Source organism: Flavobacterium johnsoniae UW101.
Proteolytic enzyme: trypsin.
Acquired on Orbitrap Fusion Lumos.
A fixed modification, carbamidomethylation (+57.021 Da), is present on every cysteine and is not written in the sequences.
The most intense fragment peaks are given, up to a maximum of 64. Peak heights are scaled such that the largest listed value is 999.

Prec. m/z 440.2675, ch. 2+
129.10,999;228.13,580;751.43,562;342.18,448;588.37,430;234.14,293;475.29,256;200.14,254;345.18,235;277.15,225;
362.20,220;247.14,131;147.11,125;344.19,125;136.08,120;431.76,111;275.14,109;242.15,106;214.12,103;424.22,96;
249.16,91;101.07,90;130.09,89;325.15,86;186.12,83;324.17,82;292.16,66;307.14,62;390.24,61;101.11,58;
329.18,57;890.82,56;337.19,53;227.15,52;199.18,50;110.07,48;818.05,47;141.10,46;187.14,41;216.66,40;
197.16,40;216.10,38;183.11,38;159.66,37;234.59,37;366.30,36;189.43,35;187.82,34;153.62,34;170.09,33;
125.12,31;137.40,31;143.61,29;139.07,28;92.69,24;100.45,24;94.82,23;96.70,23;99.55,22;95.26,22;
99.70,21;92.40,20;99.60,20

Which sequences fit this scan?
KYLLQSK, probability 0.99

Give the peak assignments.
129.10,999 y1-H2O;228.13,580 unassigned;751.43,562 y6;342.18,448 unassigned;588.37,430 y5;234.14,293 y2;475.29,256 y4;200.14,254 unassigned;345.18,235 y3-NH3;277.15,225 unassigned;
362.20,220 y3;247.14,131 unassigned;147.11,125 y1;344.19,125 y3-H2O;136.08,120 imm(Y);431.76,111 prec-NH3 2+;275.14,109 b2-NH3;242.15,106 unassigned;214.12,103 unassigned;424.22,96 unassigned;
249.16,91 unassigned;101.07,90 imm(Q);130.09,89 y1-NH3;325.15,86 unassigned;186.12,83 unassigned;324.17,82 unassigned;292.16,66 b2;307.14,62 unassigned;390.24,61 int(YLL);101.11,58 a1;
329.18,57 int(LQS);890.82,56 unassigned;337.19,53 unassigned;227.15,52 unassigned;199.18,50 unassigned;110.07,48 unassigned;818.05,47 unassigned;141.10,46 unassigned;187.14,41 unassigned;216.66,40 unassigned;
197.16,40 unassigned;216.10,38 unassigned;183.11,38 unassigned;159.66,37 unassigned;234.59,37 unassigned;366.30,36 unassigned;189.43,35 unassigned;187.82,34 unassigned;153.62,34 unassigned;170.09,33 unassigned;
125.12,31 unassigned;137.40,31 unassigned;143.61,29 unassigned;139.07,28 unassigned;92.69,24 unassigned;100.45,24 unassigned;94.82,23 unassigned;96.70,23 unassigned;99.55,22 unassigned;95.26,22 unassigned;
99.70,21 unassigned;92.40,20 unassigned;99.60,20 unassigned

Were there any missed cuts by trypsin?
1 in total, after K1.